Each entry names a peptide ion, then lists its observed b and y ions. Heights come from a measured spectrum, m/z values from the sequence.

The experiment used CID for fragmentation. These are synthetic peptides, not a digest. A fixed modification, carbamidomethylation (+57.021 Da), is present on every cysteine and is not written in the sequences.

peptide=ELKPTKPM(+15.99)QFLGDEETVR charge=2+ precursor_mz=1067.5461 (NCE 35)
375.235[8] "y3+"
504.278[12] "y4+"
633.320[71] "y5+"
697.424[12] "b6+"
719.338[4] "y12++"
783.385[8] "y13++"
805.369[17] "y7+"
882.435[100] "y15++"
918.453[8] "y8+"
941.512[4] "b8+"
946.483[33] "y16++"
980.490[4] "b17++"
1003.025[46] "y17++"
1193.580[8] "y10+"
1437.668[83] "y12+"
1501.772[29] "b13+"
1565.763[8] "y13+"
1763.863[17] "y15+"

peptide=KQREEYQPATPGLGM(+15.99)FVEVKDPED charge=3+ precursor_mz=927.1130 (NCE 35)
360.140[26] "y3+"
475.167[12] "y4+"
481.738[8] "b7++"
530.265[2] "b8++"
542.305[2] "b4+"
565.783[10] "b9++"
603.262[26] "y5+"
616.307[28] "b10++"
664.833[2] "b11++"
671.347[6] "b5+"
693.344[2] "b12++"
702.330[16] "y6+"
726.340[1] "y13++"
749.886[23] "b13++"
774.866[86] "y14++"
778.397[7] "b14++"
825.390[16] "y15++"
831.373[20] "y7+"
834.410[12] "b6+"
851.914[11] "b15++"
860.909[4] "y16++"
909.435[45] "y17++"
930.441[2] "y8+"
962.469[60] "b7+"
973.464[2] "y18++"
974.983[29] "b17++"
1039.504[26] "b18++"
1054.996[1] "y19++"
1059.522[2] "b8+"
1077.510[9] "y9+"
1089.038[37] "b19++"
1119.517[1] "y20++"
1130.559[14] "b9+"
1153.086[28] "b20++"
1210.599[100] "b21++"
1224.545[3] "y10+"
1231.607[29] "b10+"
1262.089[2] "y22++"
1281.567[15] "y11+"
1326.118[2] "y23++"
1394.651[2] "y12+"
1451.672[3] "y13+"
1498.765[1] "b13+"
1548.725[27] "y14+"
1649.773[4] "y15+"
1817.863[2] "y17+"

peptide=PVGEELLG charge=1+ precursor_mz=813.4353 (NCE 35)
254.150[2] "b3+"
383.193[21] "b4+"
512.235[23] "b5+"
617.314[2] "y6+"
625.319[69] "b6+"
738.403[100] "b7+"

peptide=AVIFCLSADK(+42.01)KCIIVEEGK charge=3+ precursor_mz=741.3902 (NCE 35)
284.197[5] "b3+"
333.177[1] "y3+"
431.265[2] "b4+"
462.219[4] "y4+"
474.247[2] "y8++"
538.294[3] "y9++"
561.288[10] "y5+"
574.294[1] "b10++"
591.296[3] "b5+"
623.347[7] "y10++"
638.342[2] "b11++"
674.372[24] "y6+"
680.861[10] "y11++"
704.380[10] "b6+"
716.379[8] "y12++"
718.357[7] "b12++"
759.895[19] "y13++"
774.899[9] "b13++"
787.456[6] "y7+"
791.412[2] "b7+"
816.437[17] "y14++"
831.441[11] "b14++"
862.449[3] "b8+"
880.976[4] "b15++"
896.453[37] "y15++"
945.497[2] "b16++"
947.487[5] "y8+"
969.987[100] "y16++"
977.476[2] "b9+"
1010.018[2] "b17++"
1026.529[98] "y17++"
1038.529[2] "b18++"
1075.582[1] "y9+"
1147.582[2] "b10+"
1275.677[1] "b11+"

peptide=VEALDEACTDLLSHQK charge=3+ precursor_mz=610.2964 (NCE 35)
229.118[7] "b2+"
300.155[3] "b3+"
651.311[3] "y11++"
708.825[15] "y12++"
765.367[14] "y13++"
800.885[100] "y14++"
865.407[12] "y15++"

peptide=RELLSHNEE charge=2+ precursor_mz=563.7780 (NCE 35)
286.151[2] "b2+"
368.709[10] "b6++"
391.146[6] "y3+"
399.235[2] "b3+"
425.730[46] "b7++"
490.251[100] "b8++"
512.319[19] "b4+"
528.205[7] "y4+"
599.351[11] "b5+"
615.237[10] "y5+"
728.321[2] "y6+"
736.410[25] "b6+"
850.453[6] "b7+"

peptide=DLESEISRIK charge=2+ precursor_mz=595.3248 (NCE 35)
229.118[22] "b2+"
260.197[7] "y2+"
308.711[3] "y5++"
358.161[14] "b3+"
373.232[3] "y6++"
416.298[15] "y3+"
416.748[33] "y7++"
445.193[7] "b4+"
465.730[11] "b8++"
481.269[41] "y8++"
503.330[62] "y4+"
522.272[3] "b9++"
537.811[100] "y9++"
574.235[15] "b5+"
616.414[65] "y5+"
687.320[5] "b6+"
745.457[25] "y6+"
774.352[3] "b7+"
832.489[79] "y7+"
930.453[25] "b8+"
961.531[36] "y8+"
1043.537[27] "b9+"

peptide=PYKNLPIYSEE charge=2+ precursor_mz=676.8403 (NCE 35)
261.123[5] "b2+"
277.103[6] "y2+"
364.135[12] "y3+"
389.218[10] "b3+"
495.276[4] "b8++"
503.261[6] "b4+"
527.198[25] "y4+"
538.792[6] "b9++"
546.782[8] "y9++"
603.314[31] "b10++"
616.345[90] "b5+"
628.314[2] "y10++"
640.282[5] "y5+"
713.398[5] "b6+"
737.335[100] "y6+"
826.482[43] "b7+"
850.419[7] "y7+"
964.462[6] "y8+"
989.545[54] "b8+"
1076.578[14] "b9+"
1092.557[18] "y9+"
1205.620[3] "b10+"
1255.620[5] "y10+"

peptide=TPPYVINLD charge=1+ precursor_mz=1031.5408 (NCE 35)
459.224[5] "b4+"
474.256[3] "y4+"
558.292[28] "b5+"
573.324[4] "y5+"
671.376[54] "b6+"
785.419[29] "b7+"
833.440[37] "y7+"
898.503[100] "b8+"
930.493[17] "y8+"